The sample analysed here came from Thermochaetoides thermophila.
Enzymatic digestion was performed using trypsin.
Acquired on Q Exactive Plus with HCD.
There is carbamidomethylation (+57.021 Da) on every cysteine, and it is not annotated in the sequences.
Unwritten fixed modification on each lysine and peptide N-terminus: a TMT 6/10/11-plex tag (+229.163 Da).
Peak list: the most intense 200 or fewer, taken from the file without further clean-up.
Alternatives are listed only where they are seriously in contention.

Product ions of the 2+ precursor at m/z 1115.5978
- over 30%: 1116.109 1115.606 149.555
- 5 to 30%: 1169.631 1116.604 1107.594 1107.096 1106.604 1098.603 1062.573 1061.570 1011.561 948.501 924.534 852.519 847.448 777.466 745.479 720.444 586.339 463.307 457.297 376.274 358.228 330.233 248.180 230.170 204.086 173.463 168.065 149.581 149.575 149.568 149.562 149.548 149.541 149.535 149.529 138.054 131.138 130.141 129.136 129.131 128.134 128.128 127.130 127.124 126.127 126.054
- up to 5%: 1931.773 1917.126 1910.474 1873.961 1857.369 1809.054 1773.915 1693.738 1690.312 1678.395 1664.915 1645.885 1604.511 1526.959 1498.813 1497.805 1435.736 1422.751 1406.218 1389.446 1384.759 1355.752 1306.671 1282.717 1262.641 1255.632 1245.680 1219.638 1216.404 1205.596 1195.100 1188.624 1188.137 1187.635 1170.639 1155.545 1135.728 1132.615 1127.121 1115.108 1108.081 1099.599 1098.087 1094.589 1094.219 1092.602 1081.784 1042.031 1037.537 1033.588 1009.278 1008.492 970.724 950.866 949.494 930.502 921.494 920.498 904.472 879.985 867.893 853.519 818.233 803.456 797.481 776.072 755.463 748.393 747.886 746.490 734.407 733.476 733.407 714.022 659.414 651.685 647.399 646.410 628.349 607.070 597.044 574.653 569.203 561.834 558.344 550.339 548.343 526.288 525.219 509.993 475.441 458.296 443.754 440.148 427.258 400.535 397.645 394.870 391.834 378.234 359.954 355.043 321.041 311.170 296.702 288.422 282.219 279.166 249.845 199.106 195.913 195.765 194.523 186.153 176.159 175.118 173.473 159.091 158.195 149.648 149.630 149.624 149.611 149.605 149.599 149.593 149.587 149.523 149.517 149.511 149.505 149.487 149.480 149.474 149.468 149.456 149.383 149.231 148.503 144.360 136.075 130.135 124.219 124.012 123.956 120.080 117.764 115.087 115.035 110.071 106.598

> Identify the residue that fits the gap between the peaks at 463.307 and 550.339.
The gap is 87.032, which matches serine (S), residue mass 87.032.

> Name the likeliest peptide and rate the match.
* QVEFNTIASSFGGLSSK (prob. 0.90)

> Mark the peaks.
1116.109 → precursor 2+ iso1
1115.606 → precursor 2+
230.170 → tag ion
127.130 → reporter
127.124 → reporter
126.127 → reporter
130.141 → reporter
1061.570 → b7
131.138 → reporter
376.274 → y1
358.228 → b1
129.136 → reporter
1107.594 → precursor-H2O 2+ iso2
1169.631 → y10
586.339 → b3
129.131 → reporter
128.134 → reporter
948.501 → b6
1098.603 → y9
128.128 → reporter
777.466 → y6
1106.604 → precursor-H2O 2+
847.448 → b5
457.297 → b2
1011.561 → y8
463.307 → y2
1116.604 → precursor 2+ iso2
924.534 → y7
330.233 → a1
1107.096 → precursor-H2O 2+ iso1
720.444 → y5
1062.573 → b7 iso1
1132.615 → b8
1498.813 → y13 iso1
1170.639 → y10 iso1
550.339 → y3
733.407 → b4
120.080 → F immonium
558.344 → a3
1099.599 → y9 iso1
1497.805 → y13
1033.588 → a7
1282.717 → y11
1773.915 → y15
734.407 → b4 iso1
1219.638 → b9
1306.671 → b10
921.494 → a6 iso1
920.498 → a6
1435.736 → b11-H2O
458.296 → b2 iso1
130.135 → reporter

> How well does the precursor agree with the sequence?
The calculated m/z comes out at 1115.6096, for an error of -10.6 ppm.

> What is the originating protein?
Glutathione synthetase (CTHT_0023990, G0S540, Chaetomium thermophilum), residues 148 to 164.

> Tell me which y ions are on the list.
y1, y2, y3, y5, y6, y7, y8, y9, y10, y11, y13 and y15.

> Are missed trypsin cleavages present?
Missed sites: 0.